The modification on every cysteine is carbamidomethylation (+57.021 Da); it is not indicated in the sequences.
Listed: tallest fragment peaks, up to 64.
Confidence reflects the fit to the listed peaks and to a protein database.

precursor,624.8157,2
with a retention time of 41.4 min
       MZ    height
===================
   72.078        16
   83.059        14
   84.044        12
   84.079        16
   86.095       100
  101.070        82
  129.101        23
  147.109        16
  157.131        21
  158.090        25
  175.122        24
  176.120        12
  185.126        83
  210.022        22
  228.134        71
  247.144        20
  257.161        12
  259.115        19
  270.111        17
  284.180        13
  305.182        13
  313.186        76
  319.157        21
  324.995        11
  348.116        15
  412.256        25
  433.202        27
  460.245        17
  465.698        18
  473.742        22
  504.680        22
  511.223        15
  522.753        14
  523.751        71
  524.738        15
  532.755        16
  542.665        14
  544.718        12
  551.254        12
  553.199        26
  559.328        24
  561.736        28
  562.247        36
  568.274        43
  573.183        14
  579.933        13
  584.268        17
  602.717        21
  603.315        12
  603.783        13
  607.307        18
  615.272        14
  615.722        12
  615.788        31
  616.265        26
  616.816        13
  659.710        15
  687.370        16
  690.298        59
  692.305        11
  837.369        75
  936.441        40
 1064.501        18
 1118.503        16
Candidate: LAQVFQEEER, 99%
Modified residues: none; Share of listed intensity explained: 60%; Cleavages seen: 8 of 9; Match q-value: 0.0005; From protein: ABC transporter substrate-binding protein (HFX_1692, I3R588); Species: Haloferax mediterranei; Observed mass: 1247.617 Da; Order not shown by the fragments: none
Ion assignments:
72.078 → Imm-V
84.044 → Imm-E-H2O
86.095 → Imm-L/I
101.070 → Imm-Q
157.131 → a2
158.090 → y1-NH3
175.122 → y1
185.126 → b2
228.134 → QV internal
247.144 → VF internal
313.186 → b3
412.256 → b4
433.202 → y3
523.751 → y8-H2O 2+
532.755 → y8 2+
559.328 → b5
562.247 → y4
568.274 → y9 2+
687.370 → b6
690.298 → y5
837.369 → y6
936.441 → y7
1064.501 → y8
1118.503 → y9-NH3

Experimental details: In terms of species, the sample is from Haloferax mediterranei ATCC 33500. Sample conditions: strain: R-4 (ATCC 33500); material: membrane fraction (detergent micelles); genotype: wild type; treatment: anaerobic with 50 mM nitrate (denitrifying); time: 6 days anaerobic incubation; medium: 20% salt water with 0.5% yeast extract; extract: Triton X-100 solubilised membrane proteins; method: reversed-phase peptide LC, positive ESI QTOF, Auto MS/MS. The digestion used trypsin. Fragment ions were generated by CID.